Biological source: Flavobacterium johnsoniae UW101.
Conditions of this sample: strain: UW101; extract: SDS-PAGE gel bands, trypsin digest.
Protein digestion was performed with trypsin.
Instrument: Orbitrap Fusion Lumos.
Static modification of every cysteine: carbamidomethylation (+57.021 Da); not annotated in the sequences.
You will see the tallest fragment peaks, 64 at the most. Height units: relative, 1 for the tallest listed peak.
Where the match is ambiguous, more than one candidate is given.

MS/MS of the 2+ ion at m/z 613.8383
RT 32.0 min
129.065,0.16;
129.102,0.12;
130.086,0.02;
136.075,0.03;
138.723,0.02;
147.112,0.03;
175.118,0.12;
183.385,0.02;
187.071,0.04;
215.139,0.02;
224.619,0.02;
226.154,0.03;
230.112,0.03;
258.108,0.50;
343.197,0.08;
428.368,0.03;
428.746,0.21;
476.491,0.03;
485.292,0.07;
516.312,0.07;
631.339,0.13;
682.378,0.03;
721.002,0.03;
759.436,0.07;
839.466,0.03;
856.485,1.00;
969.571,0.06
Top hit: AGEIPKDLLDR
Match probability: 99%
Modifications: none
Theoretical neutral mass: 1225.6667 Da
Intensity explained: 85%
Backbone bonds with an ion: 7 of 10
Taxon: Flavobacterium johnsoniae
Neutral mass: 1225.662 Da
Order not shown by the fragments: A1-G2, L8-D10
Peak annotations:
856.485  y7
258.108  b3
428.746  y7^2
129.065  b2
631.339  y5
175.118  y1
759.436  y6
516.312  y4
485.292  y8^2
969.571  y8
187.071  int(GE)
230.112  a3
226.154  int(PK)
839.466  y7-NH3
682.378  int(PKDLLD)